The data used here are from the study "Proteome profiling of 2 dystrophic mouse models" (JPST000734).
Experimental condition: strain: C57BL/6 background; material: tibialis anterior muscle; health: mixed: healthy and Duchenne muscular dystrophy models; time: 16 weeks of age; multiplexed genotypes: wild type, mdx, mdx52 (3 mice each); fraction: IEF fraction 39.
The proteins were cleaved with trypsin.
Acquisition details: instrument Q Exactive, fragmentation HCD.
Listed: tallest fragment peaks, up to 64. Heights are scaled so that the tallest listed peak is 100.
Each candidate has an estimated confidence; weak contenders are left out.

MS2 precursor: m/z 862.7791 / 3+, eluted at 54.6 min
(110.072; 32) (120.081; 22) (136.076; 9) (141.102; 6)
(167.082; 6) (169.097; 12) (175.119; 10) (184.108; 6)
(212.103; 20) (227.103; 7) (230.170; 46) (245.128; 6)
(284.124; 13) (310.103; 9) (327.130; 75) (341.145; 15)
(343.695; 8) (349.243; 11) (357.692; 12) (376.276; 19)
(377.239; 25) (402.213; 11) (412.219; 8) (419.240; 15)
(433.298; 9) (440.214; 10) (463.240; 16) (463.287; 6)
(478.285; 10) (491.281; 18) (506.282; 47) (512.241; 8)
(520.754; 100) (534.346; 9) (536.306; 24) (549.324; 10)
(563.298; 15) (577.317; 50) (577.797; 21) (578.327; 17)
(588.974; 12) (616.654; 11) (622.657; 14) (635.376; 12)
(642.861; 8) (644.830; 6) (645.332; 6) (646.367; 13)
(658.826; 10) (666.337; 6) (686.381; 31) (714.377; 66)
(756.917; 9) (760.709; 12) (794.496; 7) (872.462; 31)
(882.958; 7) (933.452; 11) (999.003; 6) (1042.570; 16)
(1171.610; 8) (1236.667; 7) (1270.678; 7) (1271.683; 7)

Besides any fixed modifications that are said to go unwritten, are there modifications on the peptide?
Yes, report a TMT 6/10/11-plex tag on the N-terminus.

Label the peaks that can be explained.
175.12: y1+ +R, 419.24: y3+ +PF, 646.37: y5+ +NI, 872.46: y7+ +PE, 1042.57: y9+ +GL, 1171.61: y10+ +E, 1270.68: y11+ +V, 377.24: b1+ +[TMT6plex]-F, 506.28: b2+ +E, 577.32: b3+ +A, 714.38: b4+ +H, 357.69: b4++, 463.24: b6++ +PN, 520.75: b7++ +D, 658.83: b9++ +LY, 402.21: y3-NH3+, 577.80: y10-NH3++, 512.24: b7-NH3++, 349.24: a1+, 478.29: a2+, 549.32: a3+, 686.38: a4+, 184.11: internal-PN-CO, 212.10: internal-PN, 227.10: internal-PE, 245.13: internal-PF, 327.13: internal-PND, 341.15: internal-PEN, 440.21: internal-PNDL, 110.07: Imm-H, 120.08: Imm-F, 136.08: Imm-Y, 230.17: tag ion, 1271.68: y11+ iso1

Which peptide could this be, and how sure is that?
[TMT6plex]-FEAHPNDLYVEGLPENIPFR (prob. 0.99)

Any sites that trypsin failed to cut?
None present.